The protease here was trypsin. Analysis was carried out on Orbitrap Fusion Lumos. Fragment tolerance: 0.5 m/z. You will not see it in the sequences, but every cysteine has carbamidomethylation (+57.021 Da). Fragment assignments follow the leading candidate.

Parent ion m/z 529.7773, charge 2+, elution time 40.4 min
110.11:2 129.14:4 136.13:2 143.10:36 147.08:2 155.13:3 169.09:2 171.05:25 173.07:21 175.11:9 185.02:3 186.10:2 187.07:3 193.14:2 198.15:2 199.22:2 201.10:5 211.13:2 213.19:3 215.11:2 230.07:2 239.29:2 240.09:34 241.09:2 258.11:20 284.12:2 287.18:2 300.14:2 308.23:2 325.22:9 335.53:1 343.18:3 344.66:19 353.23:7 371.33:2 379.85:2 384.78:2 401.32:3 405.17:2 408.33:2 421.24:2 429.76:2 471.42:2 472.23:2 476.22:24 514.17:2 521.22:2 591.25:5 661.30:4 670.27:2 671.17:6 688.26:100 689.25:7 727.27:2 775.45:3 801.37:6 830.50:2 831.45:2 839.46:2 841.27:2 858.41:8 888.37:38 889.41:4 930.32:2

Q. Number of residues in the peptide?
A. Peptide length = 10 residues.

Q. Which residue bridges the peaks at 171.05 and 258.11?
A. Observed 87.06, residue mass 87.03, matched to serine (S).

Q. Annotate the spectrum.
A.
175.11,y1 +R
476.22,y4 +ATE
591.25,y5 +D
688.26,y6 +P
344.66,y6(2+)
801.37,y7 +I
401.32,y7(2+)
888.37,y8 +S
171.05,b2 +AV
258.11,b3 +S
671.17,y6-NH3
240.09,b3-H2O
353.23,b4-H2O
143.10,a2
230.07,a3
343.18,a4
689.25,y6 M+1
889.41,y8 M+1

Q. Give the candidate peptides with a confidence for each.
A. AVSIPDATER
Confidence: 99%